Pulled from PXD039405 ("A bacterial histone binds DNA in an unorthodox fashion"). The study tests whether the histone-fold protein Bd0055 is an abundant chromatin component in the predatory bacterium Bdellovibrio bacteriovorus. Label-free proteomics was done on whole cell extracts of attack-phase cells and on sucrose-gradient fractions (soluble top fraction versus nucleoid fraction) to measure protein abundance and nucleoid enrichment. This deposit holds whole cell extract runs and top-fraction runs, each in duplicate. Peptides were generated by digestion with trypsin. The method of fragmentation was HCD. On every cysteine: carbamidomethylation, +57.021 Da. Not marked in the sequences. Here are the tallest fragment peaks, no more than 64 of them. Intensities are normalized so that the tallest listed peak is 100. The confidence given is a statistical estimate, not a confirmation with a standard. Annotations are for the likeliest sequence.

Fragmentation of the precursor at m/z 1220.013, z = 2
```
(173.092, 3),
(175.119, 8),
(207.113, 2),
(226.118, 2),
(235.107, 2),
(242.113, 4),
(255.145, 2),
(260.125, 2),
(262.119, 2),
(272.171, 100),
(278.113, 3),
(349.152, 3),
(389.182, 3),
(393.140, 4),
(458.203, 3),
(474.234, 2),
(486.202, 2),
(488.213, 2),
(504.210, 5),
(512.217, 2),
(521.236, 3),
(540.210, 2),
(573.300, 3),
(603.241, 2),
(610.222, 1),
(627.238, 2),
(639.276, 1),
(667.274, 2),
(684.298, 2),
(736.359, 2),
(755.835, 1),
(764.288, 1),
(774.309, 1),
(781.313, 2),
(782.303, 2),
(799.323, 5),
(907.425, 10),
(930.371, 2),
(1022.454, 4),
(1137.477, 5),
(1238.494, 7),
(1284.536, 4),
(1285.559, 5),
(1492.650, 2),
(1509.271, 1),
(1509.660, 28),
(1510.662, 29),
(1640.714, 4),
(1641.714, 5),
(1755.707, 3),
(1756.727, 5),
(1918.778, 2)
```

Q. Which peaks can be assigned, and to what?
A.
* 175.119 = y1+
* 272.171 = y2+
* 474.234 = y4+
* 573.300 = y5+
* 736.359 = y6+
* 907.425 = y8+
* 1022.454 = y9+
* 1137.477 = y10+
* 1284.536 = y11+
* 1509.660 = y13+
* 1640.714 = y14+
* 1755.707 = y15+
* 1918.778 = y16+
* 173.092 = b2+
* 260.125 = b3+
* 521.236 = b5+
* 684.298 = b6+
* 799.323 = b7+
* 930.371 = b8+
* 255.145 = y2-NH3+
* 1492.650 = y13-NH3+
* 242.113 = b3-H2O+
* 389.182 = b4-H2O+
* 504.210 = b5-NH3+
* 667.274 = b6-NH3+
* 781.313 = b7-H2O+
* 782.303 = b7-NH3+
* 207.113 = int. SF-CO
* 226.118 = int. PQ
* 235.107 = int. SF
* 262.119 = int. FN
* 278.113 = int. NY
* 349.152 = int. SFN
* 393.140 = int. NYD
* 488.213 = int. PQFD
* 512.217 = int. SFNY
* 540.210 = int. FNYD
* 603.241 = int. PQFDD
* 1510.662 = y13+ isotope
* 1641.714 = y14+ isotope

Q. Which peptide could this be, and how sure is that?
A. TASFNYDMPQFDDGNYVSDPR 0.99

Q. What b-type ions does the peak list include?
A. b2, b3, b5, b6, b7 and b8.

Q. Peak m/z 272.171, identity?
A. For m/z 272.171, the assignment is y2+: the last 2 residues (PR), charge 1+.

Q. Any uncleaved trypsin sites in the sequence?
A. None.

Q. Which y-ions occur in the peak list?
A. y1, y2, y4, y5, y6, y8, y9, y10, y11, y13, y14, y15 and y16.